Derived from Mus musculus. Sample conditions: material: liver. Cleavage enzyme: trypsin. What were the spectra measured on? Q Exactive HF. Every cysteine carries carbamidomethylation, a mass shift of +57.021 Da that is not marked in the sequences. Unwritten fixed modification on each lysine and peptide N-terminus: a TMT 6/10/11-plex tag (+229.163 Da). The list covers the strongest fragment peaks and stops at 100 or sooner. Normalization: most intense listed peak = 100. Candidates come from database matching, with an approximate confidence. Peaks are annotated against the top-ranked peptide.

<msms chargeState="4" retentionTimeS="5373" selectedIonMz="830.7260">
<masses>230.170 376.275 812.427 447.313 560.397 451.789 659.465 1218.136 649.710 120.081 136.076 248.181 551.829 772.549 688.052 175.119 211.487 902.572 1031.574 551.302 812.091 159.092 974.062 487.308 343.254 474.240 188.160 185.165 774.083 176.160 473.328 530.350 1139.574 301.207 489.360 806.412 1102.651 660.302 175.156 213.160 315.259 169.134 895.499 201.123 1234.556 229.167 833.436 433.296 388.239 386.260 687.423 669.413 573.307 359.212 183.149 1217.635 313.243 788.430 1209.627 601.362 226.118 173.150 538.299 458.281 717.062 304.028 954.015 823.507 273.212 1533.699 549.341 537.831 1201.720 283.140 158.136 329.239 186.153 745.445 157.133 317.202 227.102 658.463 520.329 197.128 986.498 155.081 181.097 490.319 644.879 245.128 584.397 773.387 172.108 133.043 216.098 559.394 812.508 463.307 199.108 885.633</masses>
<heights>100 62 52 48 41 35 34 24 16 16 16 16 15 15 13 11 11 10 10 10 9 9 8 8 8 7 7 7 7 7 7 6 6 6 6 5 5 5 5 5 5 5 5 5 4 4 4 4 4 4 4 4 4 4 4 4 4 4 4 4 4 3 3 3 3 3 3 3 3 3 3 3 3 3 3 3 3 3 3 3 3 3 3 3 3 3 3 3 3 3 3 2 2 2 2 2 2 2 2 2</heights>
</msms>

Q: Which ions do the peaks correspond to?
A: y_1 +K = 376.275, y_2 +A = 447.313, y_3 +L = 560.397, y_4 +V = 659.465, y_5 +I = 772.549, y_6 +I = 885.633, b_1 +S = 317.202, b_4 +KLD = 902.572, b_4 2+ = 451.789, b_5 2+ +A = 487.308, b_6 +E = 1102.651, b_6 2+ = 551.829, b_7 +V = 1201.720, b_7 2+ = 601.362, b_8 2+ +S = 644.879, b_9 2+ +K = 823.507, b_9 3+ = 549.341, b_11 2+ +WD = 974.062, b_11 3+ = 649.710, b_12 2+ +D = 1031.574, b_12 3+ = 688.052, b_13 3+ +S = 717.062, b_15 3+ +GN = 774.083, b_16 2+ +D = 1218.136, b_16 3+ = 812.427, b_16-NH3 2+ = 1209.627, internal IV-CO = 185.165, internal IV = 213.160, immonium W = 159.092, intact tag = 230.170

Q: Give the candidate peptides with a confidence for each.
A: SKLDAEVSKWDDSGNDIIVLAK [almost certain]

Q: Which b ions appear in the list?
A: b1, b4, b5, b6, b7, b8, b9, b11, b12, b13, b15 and b16.

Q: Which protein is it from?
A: Catenin alpha-1 (Ctnna1, P26231), residues 696 to 717.